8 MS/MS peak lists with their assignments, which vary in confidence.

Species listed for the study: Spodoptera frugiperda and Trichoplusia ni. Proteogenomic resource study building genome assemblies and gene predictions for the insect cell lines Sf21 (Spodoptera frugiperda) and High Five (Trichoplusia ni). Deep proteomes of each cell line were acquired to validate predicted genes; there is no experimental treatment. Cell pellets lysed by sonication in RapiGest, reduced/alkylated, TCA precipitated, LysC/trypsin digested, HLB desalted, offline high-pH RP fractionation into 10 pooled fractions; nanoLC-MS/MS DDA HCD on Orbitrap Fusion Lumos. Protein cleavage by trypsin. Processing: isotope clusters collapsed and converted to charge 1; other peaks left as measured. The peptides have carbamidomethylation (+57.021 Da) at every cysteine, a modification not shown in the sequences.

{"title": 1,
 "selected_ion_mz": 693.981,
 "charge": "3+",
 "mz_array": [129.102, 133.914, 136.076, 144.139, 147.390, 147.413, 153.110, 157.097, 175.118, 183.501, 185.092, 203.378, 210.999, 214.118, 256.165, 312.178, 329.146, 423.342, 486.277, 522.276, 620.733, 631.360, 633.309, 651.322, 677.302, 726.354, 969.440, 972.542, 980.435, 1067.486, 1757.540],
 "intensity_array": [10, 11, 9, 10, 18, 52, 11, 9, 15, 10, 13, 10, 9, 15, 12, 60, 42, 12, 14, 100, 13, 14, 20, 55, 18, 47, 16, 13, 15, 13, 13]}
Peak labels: {"y1+ +R": 175.118, "y2+ +H": 312.178, "y6+": 726.354, "y8+ +NE": 969.440, "b5+": 631.360, "y4-H2O+": 522.276, "y5-H2O+": 651.322}
Likeliest peptide: RLM(ox)TIM(ox)DSMNEGELDHR (50%) / RLM(ox)TIMDSM(ox)NEGELDHR (35%)
The doubt is over which residue is modified.
Measured neutral mass: 2078.921 Da

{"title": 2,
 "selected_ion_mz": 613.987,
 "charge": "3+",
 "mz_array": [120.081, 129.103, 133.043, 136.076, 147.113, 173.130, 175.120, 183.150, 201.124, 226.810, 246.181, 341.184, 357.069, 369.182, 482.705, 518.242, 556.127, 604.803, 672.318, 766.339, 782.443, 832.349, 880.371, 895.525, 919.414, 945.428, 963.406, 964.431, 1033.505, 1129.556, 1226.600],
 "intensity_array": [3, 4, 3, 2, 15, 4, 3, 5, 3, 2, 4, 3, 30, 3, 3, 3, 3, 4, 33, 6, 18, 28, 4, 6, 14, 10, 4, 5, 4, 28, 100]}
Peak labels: {"y1+ +K": 147.113, "y5+": 518.242, "y7+ +GP": 672.318, "y8+ +C": 832.349, "y9+ +L": 945.428, "b9+": 782.443, "b10+ +L": 895.525, "y1-H2O+": 129.103, "internal PSGV": 341.184, "Imm-C(cam)": 133.043}
Likeliest peptide: LGLSAPSGVLLCGPPGCGK (90%)
Monoisotopic mass: 1838.9383 Da
Explained intensity: 35%
Measured neutral mass: 1838.939 Da

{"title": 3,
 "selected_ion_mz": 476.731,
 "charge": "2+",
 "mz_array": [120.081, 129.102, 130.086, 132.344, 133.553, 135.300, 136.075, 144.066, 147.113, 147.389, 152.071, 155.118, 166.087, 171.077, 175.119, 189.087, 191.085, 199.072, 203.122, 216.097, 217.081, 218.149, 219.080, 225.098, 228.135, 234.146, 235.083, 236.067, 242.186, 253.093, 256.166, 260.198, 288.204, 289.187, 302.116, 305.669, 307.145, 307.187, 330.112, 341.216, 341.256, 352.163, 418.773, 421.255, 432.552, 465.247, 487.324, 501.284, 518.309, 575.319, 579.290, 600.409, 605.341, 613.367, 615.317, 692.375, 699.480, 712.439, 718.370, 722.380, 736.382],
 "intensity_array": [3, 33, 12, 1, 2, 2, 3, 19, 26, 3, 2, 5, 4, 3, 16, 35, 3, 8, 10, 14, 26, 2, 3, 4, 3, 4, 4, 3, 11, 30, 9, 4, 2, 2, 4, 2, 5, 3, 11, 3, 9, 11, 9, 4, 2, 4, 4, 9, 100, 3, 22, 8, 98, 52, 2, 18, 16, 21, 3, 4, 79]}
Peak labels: {"y1+ +R": 175.119, "y3+ +FV": 421.255, "y4+ +P": 518.309, "y5+ +S": 605.341, "y6+ +M": 736.382, "b2+ +DT": 217.081, "y4-NH3+": 501.284, "y6-H2O+": 718.370, "b2-H2O+": 199.072, "b3-H2O+": 330.112, "a2+": 189.087, "internal MS-CO": 191.085, "internal MS": 219.080, "Imm-F": 120.081}
Likeliest peptide: DTMSPFVR (98%)
Monoisotopic mass: 951.4484 Da
Explained intensity: 49%
Measured neutral mass: 951.447 Da

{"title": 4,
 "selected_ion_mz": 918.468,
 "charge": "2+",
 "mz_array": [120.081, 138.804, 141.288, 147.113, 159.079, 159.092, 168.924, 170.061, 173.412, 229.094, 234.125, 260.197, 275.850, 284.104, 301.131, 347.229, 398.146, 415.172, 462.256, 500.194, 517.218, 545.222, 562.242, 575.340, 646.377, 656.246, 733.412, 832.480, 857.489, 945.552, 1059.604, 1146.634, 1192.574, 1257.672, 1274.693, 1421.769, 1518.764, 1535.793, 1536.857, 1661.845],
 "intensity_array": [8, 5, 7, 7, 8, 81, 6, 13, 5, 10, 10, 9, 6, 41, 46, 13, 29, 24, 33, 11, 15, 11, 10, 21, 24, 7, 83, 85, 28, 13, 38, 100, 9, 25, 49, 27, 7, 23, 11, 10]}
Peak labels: {"y1+ +K": 147.113, "y2+ +L": 260.197, "y3+ +S": 347.229, "y4+ +D": 462.256, "y5+ +L": 575.340, "y6+ +A": 646.377, "y7+ +S": 733.412, "y8+ +V": 832.480, "y9+ +I": 945.552, "y10+ +N": 1059.604, "y11+ +S": 1146.634, "y12+ +Q": 1274.693, "y13+ +F": 1421.769, "y14+ +N": 1535.793, "b2+ +WN": 301.131, "b3+ +N": 415.172, "b4+ +F": 562.242, "y12-NH3+": 1257.672, "y14-NH3+": 1518.764, "b2-NH3+": 284.104, "b3-NH3+": 398.146, "b4-NH3+": 545.222, "internal NN": 229.094, "Imm-F": 120.081, "Imm-W": 159.092}
Likeliest peptide: WNNFQSNIVSALDSLK (99%)
Monoisotopic mass: 1834.9214 Da
Explained intensity: 84%
Measured neutral mass: 1834.921 Da

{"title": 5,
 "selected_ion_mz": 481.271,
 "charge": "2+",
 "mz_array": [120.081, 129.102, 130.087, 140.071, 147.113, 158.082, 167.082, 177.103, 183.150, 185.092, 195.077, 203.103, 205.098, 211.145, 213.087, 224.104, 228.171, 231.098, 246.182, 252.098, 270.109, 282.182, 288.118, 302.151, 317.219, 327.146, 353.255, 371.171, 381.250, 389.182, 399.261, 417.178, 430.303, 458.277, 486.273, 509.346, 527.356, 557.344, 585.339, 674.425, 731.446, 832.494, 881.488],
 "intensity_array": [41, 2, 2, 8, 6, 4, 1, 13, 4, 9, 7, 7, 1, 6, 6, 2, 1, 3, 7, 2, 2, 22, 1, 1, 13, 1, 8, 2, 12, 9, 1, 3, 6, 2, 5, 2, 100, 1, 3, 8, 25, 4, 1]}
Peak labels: {"y1+ +K": 147.113, "y2+ +V": 246.182, "y3+ +A": 317.219, "y4+ +L": 430.303, "y5+ +P": 527.356, "y6+ +F": 674.425, "y7+ +G": 731.446, "y8+ +T": 832.494, "b2+ +ET": 231.098, "b3+ +G": 288.118, "y1-H2O+": 129.102, "y1-NH3+": 130.087, "y2-H2O+": 228.171, "b2-H2O+": 213.087, "b3-H2O+": 270.109, "b4-H2O+": 417.178, "a2+": 203.103, "internal GF-CO": 177.103, "internal PL-CO": 183.150, "internal GF": 205.098, "internal PL": 211.145, "internal PLA": 282.182, "internal GFP": 302.151, "internal PLAV": 381.250, "Imm-F": 120.081}
Likeliest peptide: ETGFPLAVK (99%)
Monoisotopic mass: 960.5280 Da
Explained intensity: 81%
Measured neutral mass: 960.527 Da

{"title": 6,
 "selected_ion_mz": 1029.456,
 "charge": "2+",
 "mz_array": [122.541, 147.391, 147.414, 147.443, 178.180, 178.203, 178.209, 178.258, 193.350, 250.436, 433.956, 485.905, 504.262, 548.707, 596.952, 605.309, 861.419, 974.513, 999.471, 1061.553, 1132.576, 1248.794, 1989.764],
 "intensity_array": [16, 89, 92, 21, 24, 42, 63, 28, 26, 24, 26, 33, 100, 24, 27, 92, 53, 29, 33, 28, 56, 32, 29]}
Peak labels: {"y4+": 504.262, "y5+ +T": 605.309, "y7+ +QQ": 861.419, "y8+ +L": 974.513, "y9+ +S": 1061.553, "y10+ +A": 1132.576}
Likeliest peptide: NSMGSTNSM(ox)ASLQQTPMTR (60%) / NSM(ox)GSTNSMASLQQTPMTR (30%)
The doubt is over which residue is modified.
Measured neutral mass: 2056.897 Da

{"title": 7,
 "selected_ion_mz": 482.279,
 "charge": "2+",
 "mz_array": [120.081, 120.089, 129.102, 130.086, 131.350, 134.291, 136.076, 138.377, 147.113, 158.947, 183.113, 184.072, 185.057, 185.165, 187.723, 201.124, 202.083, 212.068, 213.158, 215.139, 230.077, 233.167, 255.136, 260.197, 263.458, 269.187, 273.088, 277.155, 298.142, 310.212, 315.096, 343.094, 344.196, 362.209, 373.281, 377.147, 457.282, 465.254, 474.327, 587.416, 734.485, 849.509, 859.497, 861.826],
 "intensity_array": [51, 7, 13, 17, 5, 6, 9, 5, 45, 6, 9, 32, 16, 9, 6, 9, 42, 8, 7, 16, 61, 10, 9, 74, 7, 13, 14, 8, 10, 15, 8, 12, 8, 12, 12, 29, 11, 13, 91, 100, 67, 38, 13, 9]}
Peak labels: {"y1+ +K": 147.113, "y2+ +L": 260.197, "y3+ +L": 373.281, "y4+ +T": 474.327, "y5+ +I": 587.416, "y6+ +F": 734.485, "y7+ +D": 849.509, "b2+ +ND": 230.077, "b3+ +F": 377.147, "y1-H2O+": 129.102, "y1-NH3+": 130.086, "b2-H2O+": 212.068, "a2+": 202.083, "internal IT": 215.139, "internal FIT-H2O": 344.196, "internal FIT": 362.209, "Imm-F": 120.081}
Likeliest peptide: NDFITLLK (99%)
Monoisotopic mass: 962.5437 Da
Explained intensity: 71%
Measured neutral mass: 962.543 Da

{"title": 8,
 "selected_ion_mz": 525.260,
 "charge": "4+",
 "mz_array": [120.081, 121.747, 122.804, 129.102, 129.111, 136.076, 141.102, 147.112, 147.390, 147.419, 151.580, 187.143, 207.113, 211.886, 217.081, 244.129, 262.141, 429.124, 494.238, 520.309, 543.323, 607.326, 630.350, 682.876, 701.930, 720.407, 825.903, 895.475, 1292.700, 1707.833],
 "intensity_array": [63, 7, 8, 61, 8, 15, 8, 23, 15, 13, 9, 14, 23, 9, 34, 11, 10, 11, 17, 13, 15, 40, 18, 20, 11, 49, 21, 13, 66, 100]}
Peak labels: {"y1+ +K": 147.112, "y5+": 520.309, "y12+": 1292.700, "y16++": 825.903, "y17+ +G": 1707.833, "b3+ +VGS": 244.129, "a2+": 129.102, "Imm-F": 120.081}
Likeliest peptide: VGSFGGDDASVRPFADGSTKK (90%)
Monoisotopic mass: 2097.0127 Da
Explained intensity: 49%
Measured neutral mass: 2097.011 Da